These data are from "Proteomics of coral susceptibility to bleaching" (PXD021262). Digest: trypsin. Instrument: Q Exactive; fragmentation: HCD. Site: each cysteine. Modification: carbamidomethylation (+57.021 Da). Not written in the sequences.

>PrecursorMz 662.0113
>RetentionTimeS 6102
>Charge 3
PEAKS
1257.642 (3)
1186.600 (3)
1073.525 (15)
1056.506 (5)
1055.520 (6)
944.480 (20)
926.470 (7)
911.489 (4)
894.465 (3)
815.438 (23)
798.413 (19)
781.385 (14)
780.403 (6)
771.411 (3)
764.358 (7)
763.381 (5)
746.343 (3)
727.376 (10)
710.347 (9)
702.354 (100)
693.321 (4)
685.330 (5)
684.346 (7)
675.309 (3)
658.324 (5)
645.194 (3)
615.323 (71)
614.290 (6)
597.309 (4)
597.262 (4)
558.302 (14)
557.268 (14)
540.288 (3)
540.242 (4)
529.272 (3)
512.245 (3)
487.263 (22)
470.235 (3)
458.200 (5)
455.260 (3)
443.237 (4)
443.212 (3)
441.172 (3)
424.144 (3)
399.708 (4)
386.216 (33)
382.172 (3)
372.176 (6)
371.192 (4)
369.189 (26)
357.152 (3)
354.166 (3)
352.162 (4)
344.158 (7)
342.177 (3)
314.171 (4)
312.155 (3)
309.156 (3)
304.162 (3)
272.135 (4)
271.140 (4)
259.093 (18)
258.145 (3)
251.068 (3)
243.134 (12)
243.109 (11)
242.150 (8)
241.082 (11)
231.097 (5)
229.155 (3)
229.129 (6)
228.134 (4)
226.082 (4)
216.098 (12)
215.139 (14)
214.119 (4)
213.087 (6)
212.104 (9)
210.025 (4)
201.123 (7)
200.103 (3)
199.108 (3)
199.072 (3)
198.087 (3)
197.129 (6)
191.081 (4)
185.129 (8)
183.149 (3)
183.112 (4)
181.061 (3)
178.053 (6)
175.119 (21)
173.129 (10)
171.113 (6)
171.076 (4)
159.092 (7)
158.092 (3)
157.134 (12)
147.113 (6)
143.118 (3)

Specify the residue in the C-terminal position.
R, arginine.

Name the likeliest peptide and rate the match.
- TNQNVGLAIEELSGATPNR [high]

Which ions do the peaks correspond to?
143.118 [internal GL-CO], 157.134 [internal LA-CO], 158.092 [y1-NH3], 171.113 [internal GL], 173.129 [internal LS-CO], 175.119 [y1], 183.112 [internal LS-H2O], 185.129 [internal LA], 198.087 [b2-H2O], 199.072 [b2-NH3], 199.108 [internal TP], 201.123 [internal LS], 212.104 [internal PN], 214.119 [internal NV], 215.139 [internal IE-CO], 216.098 [b2], 231.097 [internal EE-CO], 241.082 [internal EE-H2O], 242.150 [internal GLA], 243.109 [internal NQ], 243.134 [internal IE], 258.145 [internal LSG], 259.093 [internal EE], 271.140 [y5-NH3++], 272.135 [y2-NH3], 314.171 [internal AIE], 342.177 [internal QNV], 344.158 [b3], 354.166 [internal IEE-H2O], 357.152 [internal NQN], 369.189 [y3-NH3], 372.176 [internal IEE], 386.216 [y3], 399.708 [y8-NH3++], 441.172 [b4-NH3], 443.212 [internal AIEE], 458.200 [b4], 470.235 [y4-NH3], 487.263 [y4], 529.272 [a5], 540.242 [b5-NH3], 540.288 [y5-H2O], 557.268 [b5], 558.302 [y5], 597.262 [b6-NH3], 597.309 [y6-H2O], 614.290 [b6], 615.323 [y6], 684.346 [y7-H2O], 685.330 [y7-NH3], 702.354 [y7], 710.347 [b7-NH3], 727.376 [b7], 780.403 [b8-H2O], 781.385 [b8-NH3], 798.413 [b8], 815.438 [y8], 894.465 [b9-NH3], 911.489 [b9], 926.470 [y9-H2O], 944.480 [y9], 1055.520 [y10-H2O], 1056.506 [y10-NH3], 1073.525 [y10], 1186.600 [y11], 1257.642 [y12]